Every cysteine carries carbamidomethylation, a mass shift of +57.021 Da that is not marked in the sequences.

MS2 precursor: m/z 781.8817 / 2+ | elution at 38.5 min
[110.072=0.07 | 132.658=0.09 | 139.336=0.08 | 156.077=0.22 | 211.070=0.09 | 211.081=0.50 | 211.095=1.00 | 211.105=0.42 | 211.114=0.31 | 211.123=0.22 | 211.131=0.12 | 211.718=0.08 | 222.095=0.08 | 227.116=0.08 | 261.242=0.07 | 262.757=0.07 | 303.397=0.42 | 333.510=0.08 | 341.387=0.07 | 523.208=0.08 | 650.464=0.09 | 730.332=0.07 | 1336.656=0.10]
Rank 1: RHGPVGSGMKEEAAH
Reliability: 60%
Other candidates: other [40%]
Neutral mass: 1561.749 Da
Labelled peaks: imm H 110.072; y(1) 156.077; y(2) 227.116; b(13) 1336.656

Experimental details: Biological source: Drosophila melanogaster. The sample was digested using trypsin. The spectra were recorded with HCD fragmentation.